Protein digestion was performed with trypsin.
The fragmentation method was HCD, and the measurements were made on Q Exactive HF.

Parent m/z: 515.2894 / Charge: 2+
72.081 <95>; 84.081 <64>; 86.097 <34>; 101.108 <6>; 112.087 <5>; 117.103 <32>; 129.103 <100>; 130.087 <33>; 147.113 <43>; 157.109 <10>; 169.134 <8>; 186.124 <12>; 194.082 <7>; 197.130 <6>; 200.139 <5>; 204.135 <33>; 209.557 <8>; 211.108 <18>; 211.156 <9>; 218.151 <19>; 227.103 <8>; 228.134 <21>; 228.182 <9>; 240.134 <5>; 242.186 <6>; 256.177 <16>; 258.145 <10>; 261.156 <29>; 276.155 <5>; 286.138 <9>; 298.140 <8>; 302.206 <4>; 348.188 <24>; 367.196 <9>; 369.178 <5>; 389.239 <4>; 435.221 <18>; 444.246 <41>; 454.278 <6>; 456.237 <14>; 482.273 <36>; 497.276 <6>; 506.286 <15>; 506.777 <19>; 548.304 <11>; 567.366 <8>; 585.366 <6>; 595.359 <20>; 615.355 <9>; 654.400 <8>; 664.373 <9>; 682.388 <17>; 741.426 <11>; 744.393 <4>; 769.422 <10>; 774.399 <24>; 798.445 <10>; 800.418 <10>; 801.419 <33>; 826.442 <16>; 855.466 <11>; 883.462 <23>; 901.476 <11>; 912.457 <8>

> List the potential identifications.
RVPELSSGGK
Estimated probability: 0.99

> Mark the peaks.
147.113,y1
204.135,y2
261.156,y3
348.188,y4
435.221,y5
548.304,y6
774.399,y8
256.177,b2
482.273,b4
595.359,b5
682.388,b6
769.422,b7
826.442,b8
883.462,b9
129.103,y1-H2O
130.087,y1-NH3
186.124,y2-H2O
855.466,y9-H2O
664.373,b6-H2O
228.182,a2
454.278,a4
567.366,a5
741.426,a7
798.445,a8
506.286,precursor-H2O++
506.777,precursor-NH3++
169.134,internal-VP-CO
197.130,internal-VP
227.103,internal-PE
72.081,immonium V
84.081,immonium K-NH3
86.097,immonium L/I
101.108,immonium K
112.087,immonium R-NH3

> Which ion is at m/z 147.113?
The peak at m/z 147.113 is the ion y1, which here means the last residue (K), charge 1+.